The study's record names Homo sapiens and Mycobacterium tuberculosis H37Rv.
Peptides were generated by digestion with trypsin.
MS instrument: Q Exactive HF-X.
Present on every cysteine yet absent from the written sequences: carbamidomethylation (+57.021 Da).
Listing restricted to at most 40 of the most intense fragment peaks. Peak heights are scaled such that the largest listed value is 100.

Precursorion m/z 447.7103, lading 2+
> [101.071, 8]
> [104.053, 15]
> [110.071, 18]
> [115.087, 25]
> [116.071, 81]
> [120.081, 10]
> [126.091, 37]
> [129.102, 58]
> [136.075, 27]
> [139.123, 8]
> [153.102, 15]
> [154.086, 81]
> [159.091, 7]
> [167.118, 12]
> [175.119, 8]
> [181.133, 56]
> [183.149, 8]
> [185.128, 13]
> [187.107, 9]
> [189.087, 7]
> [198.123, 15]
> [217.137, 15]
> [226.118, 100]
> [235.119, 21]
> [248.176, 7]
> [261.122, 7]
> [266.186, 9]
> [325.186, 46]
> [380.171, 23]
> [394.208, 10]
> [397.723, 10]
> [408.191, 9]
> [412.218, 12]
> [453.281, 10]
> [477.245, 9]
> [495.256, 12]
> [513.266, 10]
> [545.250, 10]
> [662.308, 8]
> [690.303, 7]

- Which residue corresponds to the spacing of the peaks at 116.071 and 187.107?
  The gap is 71.036, which matches alanine (A), residue mass 71.037.

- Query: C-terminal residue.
  Proline, P.

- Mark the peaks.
  116.071 [y1]; 136.075 [imm(Y)]; 380.171 [b3-H2O]; 235.119 [b2]; 110.071 [imm(H)]; 545.250 [b4]; 120.081 [imm(F)]; 408.191 [int PYF]; 187.107 [y2]; 690.303 [b5-H2O]

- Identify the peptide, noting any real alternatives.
  HPYFYAP 95%